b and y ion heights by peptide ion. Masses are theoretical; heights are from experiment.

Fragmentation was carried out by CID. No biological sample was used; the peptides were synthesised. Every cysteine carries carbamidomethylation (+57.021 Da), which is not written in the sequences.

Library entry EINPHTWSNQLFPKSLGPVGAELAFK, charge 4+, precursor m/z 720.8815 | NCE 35
m/z:243.134, intensity:0.040, assignment:b2
m/z:294.181, intensity:0.060, assignment:y2
m/z:339.695, intensity:0.060, assignment:y6^2
m/z:357.177, intensity:0.020, assignment:b3
m/z:365.218, intensity:0.030, assignment:y3
m/z:368.205, intensity:0.080, assignment:y7^2
m/z:454.230, intensity:0.020, assignment:b4
m/z:466.266, intensity:0.350, assignment:y9^2
m/z:471.942, intensity:0.030, assignment:y14^3
m/z:478.302, intensity:0.090, assignment:y4
m/z:483.227, intensity:0.150, assignment:b8^2
m/z:494.777, intensity:0.080, assignment:y10^2
m/z:520.964, intensity:0.050, assignment:y15^3
m/z:540.249, intensity:0.050, assignment:b9^2
m/z:551.319, intensity:0.040, assignment:y11^2
m/z:558.659, intensity:0.030, assignment:y16^3
m/z:564.955, intensity:0.020, assignment:b14^3
m/z:591.289, intensity:0.050, assignment:b5
m/z:593.965, intensity:0.020, assignment:b15^3
m/z:601.345, intensity:0.050, assignment:y17^3
m/z:604.278, intensity:0.210, assignment:b10^2
m/z:607.345, intensity:0.120, assignment:y5
m/z:639.359, intensity:0.130, assignment:y18^3
m/z:650.667, intensity:0.070, assignment:b17^3
m/z:658.882, intensity:0.030, assignment:y13^2
m/z:660.820, intensity:0.370, assignment:b11^2
m/z:668.370, intensity:0.050, assignment:y19^3
m/z:678.382, intensity:0.220, assignment:y6
m/z:683.018, intensity:0.160, assignment:b18^3
m/z:707.409, intensity:0.760, assignment:y14^2
m/z:730.397, intensity:0.010, assignment:y20^3
m/z:734.354, intensity:0.110, assignment:b12^2
m/z:735.404, intensity:0.850, assignment:y7
m/z:758.727, intensity:0.040, assignment:b21^3
m/z:764.079, intensity:0.040, assignment:y21^3
m/z:780.943, intensity:1.000, assignment:y15^2
m/z:782.881, intensity:0.070, assignment:b13^2
m/z:801.741, intensity:0.070, assignment:b22^3
m/z:809.766, intensity:0.150, assignment:y22^3
m/z:834.472, intensity:0.170, assignment:y8
m/z:837.485, intensity:0.570, assignment:y16^2
m/z:839.436, intensity:0.120, assignment:b23^3
m/z:842.116, intensity:0.250, assignment:y23^3
m/z:863.115, intensity:0.100, assignment:b24^3
m/z:878.416, intensity:0.050, assignment:b7
m/z:880.131, intensity:0.370, assignment:y24^3
m/z:890.444, intensity:0.080, assignment:b15^2
m/z:901.514, intensity:0.070, assignment:y17^2
m/z:912.138, intensity:0.070, assignment:b25^3
m/z:917.825, intensity:0.050, assignment:y25^3
m/z:931.525, intensity:0.080, assignment:y9
m/z:946.986, intensity:0.120, assignment:b16^2
m/z:958.536, intensity:0.100, assignment:y18^2
m/z:965.448, intensity:0.050, assignment:b8
m/z:975.497, intensity:0.360, assignment:b17^2
m/z:988.546, intensity:0.060, assignment:y10
m/z:1002.052, intensity:0.010, assignment:y19^2
m/z:1073.558, intensity:0.050, assignment:b19^2
m/z:1079.490, intensity:0.020, assignment:b9
m/z:1095.091, intensity:0.030, assignment:y20^2
m/z:1188.662, intensity:0.020, assignment:y12
m/z:1202.108, intensity:0.020, assignment:b22^2
m/z:1207.549, intensity:0.020, assignment:b10
m/z:1320.633, intensity:0.020, assignment:b11
m/z:1467.702, intensity:0.020, assignment:b12

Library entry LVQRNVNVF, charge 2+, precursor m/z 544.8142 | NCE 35
m/z:166.086, intensity:0.040, assignment:y1
m/z:213.160, intensity:0.030, assignment:b2
m/z:265.155, intensity:0.060, assignment:y2
m/z:341.218, intensity:0.020, assignment:b3
m/z:379.198, intensity:0.030, assignment:y3
m/z:412.741, intensity:0.250, assignment:b7^2
m/z:438.738, intensity:0.050, assignment:y7^2
m/z:462.275, intensity:1.000, assignment:b8^2
m/z:478.266, intensity:0.020, assignment:y4
m/z:488.272, intensity:0.030, assignment:y8^2
m/z:497.319, intensity:0.030, assignment:b4
m/z:611.362, intensity:0.020, assignment:b5
m/z:710.431, intensity:0.130, assignment:b6
m/z:748.410, intensity:0.020, assignment:y6
m/z:824.474, intensity:0.170, assignment:b7
m/z:876.469, intensity:0.080, assignment:y7
m/z:923.542, intensity:0.090, assignment:b8

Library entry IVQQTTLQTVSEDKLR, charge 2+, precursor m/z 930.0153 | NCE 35
m/z:288.203, intensity:0.021, assignment:y2
m/z:341.218, intensity:0.085, assignment:b3
m/z:416.298, intensity:0.309, assignment:y3
m/z:469.277, intensity:0.053, assignment:b4
m/z:531.325, intensity:0.181, assignment:y4
m/z:538.291, intensity:0.021, assignment:y9^2
m/z:570.325, intensity:0.074, assignment:b5
m/z:594.833, intensity:0.021, assignment:y10^2
m/z:645.357, intensity:0.021, assignment:y11^2
m/z:660.367, intensity:0.138, assignment:y5
m/z:671.372, intensity:0.053, assignment:b6
m/z:695.880, intensity:0.053, assignment:y12^2
m/z:747.400, intensity:1.000, assignment:y6
m/z:759.910, intensity:0.192, assignment:y13^2
m/z:784.456, intensity:0.149, assignment:b7
m/z:823.939, intensity:0.606, assignment:y14^2
m/z:842.959, intensity:0.011, assignment:b15^2
m/z:846.468, intensity:0.426, assignment:y7
m/z:873.473, intensity:0.245, assignment:y15^2
m/z:912.515, intensity:0.362, assignment:b8
m/z:947.516, intensity:0.883, assignment:y8
m/z:1013.563, intensity:0.064, assignment:b9
m/z:1075.574, intensity:0.862, assignment:y9
m/z:1112.631, intensity:0.053, assignment:b10
m/z:1188.658, intensity:0.627, assignment:y10
m/z:1199.663, intensity:0.011, assignment:b11
m/z:1289.706, intensity:0.755, assignment:y11
m/z:1328.706, intensity:0.011, assignment:b12
m/z:1390.754, intensity:0.542, assignment:y12
m/z:1443.733, intensity:0.032, assignment:b13
m/z:1518.812, intensity:0.213, assignment:y13
m/z:1646.871, intensity:0.043, assignment:y14
m/z:1684.912, intensity:0.096, assignment:b15

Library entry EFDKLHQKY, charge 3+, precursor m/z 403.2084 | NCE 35
m/z:392.145, intensity:1.000, assignment:b3
m/z:408.740, intensity:0.667, assignment:y6^2
m/z:466.253, intensity:0.667, assignment:y7^2
m/z:513.772, intensity:1.000, assignment:b8^2

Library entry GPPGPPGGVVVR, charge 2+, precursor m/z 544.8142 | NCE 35
m/z:155.081, intensity:0.020, assignment:b2
m/z:175.119, intensity:0.020, assignment:y1
m/z:252.134, intensity:0.040, assignment:b3
m/z:274.187, intensity:0.010, assignment:y2
m/z:309.156, intensity:0.180, assignment:b4
m/z:342.214, intensity:0.010, assignment:y7^2
m/z:373.256, intensity:0.020, assignment:y3
m/z:390.740, intensity:0.360, assignment:y8^2
m/z:406.208, intensity:0.040, assignment:b5
m/z:467.777, intensity:0.540, assignment:y10^2
m/z:503.261, intensity:0.010, assignment:b6
m/z:516.303, intensity:0.160, assignment:y11^2
m/z:529.346, intensity:0.010, assignment:y5
m/z:586.367, intensity:0.020, assignment:y6
m/z:683.420, intensity:0.100, assignment:y7
m/z:716.373, intensity:0.020, assignment:b9
m/z:780.473, intensity:0.480, assignment:y8
m/z:815.441, intensity:0.020, assignment:b10
m/z:837.494, intensity:0.310, assignment:y9
m/z:914.509, intensity:0.040, assignment:b11
m/z:934.547, intensity:1.000, assignment:y10

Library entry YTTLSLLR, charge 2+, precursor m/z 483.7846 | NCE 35
m/z:175.119, intensity:0.045, assignment:y1
m/z:265.118, intensity:0.386, assignment:b2
m/z:288.203, intensity:0.068, assignment:y2
m/z:351.729, intensity:0.045, assignment:y6^2
m/z:401.287, intensity:0.091, assignment:y3
m/z:488.319, intensity:0.068, assignment:y4
m/z:601.403, intensity:0.159, assignment:y5
m/z:679.366, intensity:0.023, assignment:b6
m/z:702.451, intensity:1.000, assignment:y6
m/z:803.499, intensity:0.068, assignment:y7

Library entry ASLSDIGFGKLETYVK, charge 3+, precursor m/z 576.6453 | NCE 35
m/z:359.193, intensity:0.020, assignment:b4
m/z:469.271, intensity:0.020, assignment:y8^2
m/z:474.219, intensity:0.010, assignment:b5
m/z:510.292, intensity:0.010, assignment:y4
m/z:542.805, intensity:0.030, assignment:y9^2
m/z:571.316, intensity:0.180, assignment:y10^2
m/z:627.858, intensity:0.100, assignment:y11^2
m/z:685.372, intensity:0.170, assignment:y12^2
m/z:728.888, intensity:0.340, assignment:y13^2
m/z:752.419, intensity:0.020, assignment:y6
m/z:785.430, intensity:1.000, assignment:y14^2
m/z:828.946, intensity:0.140, assignment:y15^2

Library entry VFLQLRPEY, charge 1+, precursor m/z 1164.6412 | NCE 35
m/z:360.228, intensity:0.040, assignment:b3
m/z:408.177, intensity:0.050, assignment:y3
m/z:488.287, intensity:0.080, assignment:b4
m/z:564.278, intensity:0.040, assignment:y4
m/z:601.371, intensity:0.090, assignment:b5
m/z:677.362, intensity:0.050, assignment:y5
m/z:757.472, intensity:0.760, assignment:b6
m/z:805.420, intensity:0.030, assignment:y6
m/z:854.525, intensity:0.060, assignment:b7
m/z:918.504, intensity:0.050, assignment:y7
m/z:983.567, intensity:1.000, assignment:b8
m/z:1065.573, intensity:0.020, assignment:y8

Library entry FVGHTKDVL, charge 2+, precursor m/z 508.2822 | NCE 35
m/z:231.170, intensity:0.050, assignment:y2
m/z:247.144, intensity:0.130, assignment:b2
m/z:304.166, intensity:0.030, assignment:b3
m/z:335.687, intensity:0.010, assignment:b6^2
m/z:356.703, intensity:0.050, assignment:y6^2
m/z:385.214, intensity:0.370, assignment:y7^2
m/z:393.201, intensity:0.050, assignment:b7^2
m/z:434.748, intensity:0.140, assignment:y8^2
m/z:441.224, intensity:0.090, assignment:b4
m/z:442.735, intensity:1.000, assignment:b8^2
m/z:474.292, intensity:0.060, assignment:y4
m/z:542.272, intensity:0.040, assignment:b5
m/z:575.340, intensity:0.120, assignment:y5
m/z:670.367, intensity:0.060, assignment:b6
m/z:712.399, intensity:0.050, assignment:y6
m/z:769.420, intensity:0.410, assignment:y7
m/z:785.394, intensity:0.090, assignment:b7
m/z:884.462, intensity:0.140, assignment:b8

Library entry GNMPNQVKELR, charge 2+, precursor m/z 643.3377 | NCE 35
m/z:288.203, intensity:0.330, assignment:y2
m/z:303.112, intensity:0.030, assignment:b3
m/z:400.165, intensity:0.010, assignment:b4
m/z:417.246, intensity:0.110, assignment:y3
m/z:443.759, intensity:0.020, assignment:y7^2
m/z:492.285, intensity:1.000, assignment:y8^2
m/z:514.208, intensity:0.020, assignment:b5
m/z:545.341, intensity:0.160, assignment:y4
m/z:557.805, intensity:0.430, assignment:y9^2
m/z:614.827, intensity:0.020, assignment:y10^2
m/z:741.335, intensity:0.050, assignment:b7
m/z:772.468, intensity:0.060, assignment:y6
m/z:869.430, intensity:0.030, assignment:b8
m/z:886.510, intensity:0.060, assignment:y7
m/z:983.563, intensity:0.540, assignment:y8
m/z:998.472, intensity:0.260, assignment:b9
m/z:1111.556, intensity:0.060, assignment:b10
m/z:1114.604, intensity:0.020, assignment:y9

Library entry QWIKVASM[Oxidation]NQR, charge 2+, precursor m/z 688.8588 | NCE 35
m/z:315.145, intensity:0.250, assignment:b2
m/z:361.666, intensity:0.125, assignment:y6^2
m/z:428.229, intensity:0.375, assignment:b3
m/z:475.248, intensity:0.250, assignment:y8^2
m/z:531.790, intensity:0.375, assignment:y9^2
m/z:537.774, intensity:0.125, assignment:b9^2
m/z:564.256, intensity:0.125, assignment:y4
m/z:624.830, intensity:0.250, assignment:y10^2
m/z:651.288, intensity:0.375, assignment:y5
m/z:655.393, intensity:0.250, assignment:b5
m/z:722.325, intensity:0.875, assignment:y6
m/z:726.430, intensity:0.125, assignment:b6
m/z:821.393, intensity:1.000, assignment:y7
m/z:949.488, intensity:0.500, assignment:y8
m/z:1062.572, intensity:0.375, assignment:y9